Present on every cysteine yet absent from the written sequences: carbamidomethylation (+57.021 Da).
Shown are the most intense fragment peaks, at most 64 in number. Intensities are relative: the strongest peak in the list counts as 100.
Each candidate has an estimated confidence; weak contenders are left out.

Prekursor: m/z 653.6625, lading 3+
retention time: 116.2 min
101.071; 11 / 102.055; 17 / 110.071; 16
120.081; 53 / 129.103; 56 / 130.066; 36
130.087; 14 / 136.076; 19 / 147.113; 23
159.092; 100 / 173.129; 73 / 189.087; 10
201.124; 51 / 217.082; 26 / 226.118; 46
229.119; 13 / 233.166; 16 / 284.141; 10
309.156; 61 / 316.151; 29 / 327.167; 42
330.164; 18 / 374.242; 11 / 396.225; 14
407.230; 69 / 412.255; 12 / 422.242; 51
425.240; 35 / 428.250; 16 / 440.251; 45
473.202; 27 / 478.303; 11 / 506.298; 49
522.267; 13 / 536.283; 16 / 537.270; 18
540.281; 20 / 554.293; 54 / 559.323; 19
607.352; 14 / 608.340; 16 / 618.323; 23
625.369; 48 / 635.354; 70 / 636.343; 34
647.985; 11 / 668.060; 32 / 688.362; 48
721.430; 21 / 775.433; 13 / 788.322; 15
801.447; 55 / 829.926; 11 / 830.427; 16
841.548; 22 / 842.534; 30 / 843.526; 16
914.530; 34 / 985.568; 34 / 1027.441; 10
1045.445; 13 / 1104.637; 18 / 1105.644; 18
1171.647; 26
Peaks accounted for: 101.071 -> imm(Q), 102.055 -> imm(E), 129.103 -> y1-H2O+, 130.087 -> y1-NH3+, 147.113 -> y1+, 159.092 -> imm(W), 189.087 -> a2+, 217.082 -> b2+, 374.242 -> y3+, 428.250 -> y4-NH3+, 559.323 -> y5+, 647.985 -> precursor-NH3+++, 688.362 -> y6+, 788.322 -> b7+, 801.447 -> y7+, 914.530 -> y8+, 985.568 -> y9+, 1045.445 -> b9+, 1171.647 -> y10+
Likeliest peptide: TDSSNPWWALLENAVQK - confident
Calculated mass: 1957.9534 Da; Bond coverage: 9 of 16

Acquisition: Sample details: material: tempeh; extract: SDS lysate, S-Trap tryptic peptides. Enzymatic digestion was performed using trypsin. Instrument: Orbitrap Exploris 480 (fragmentation by HCD).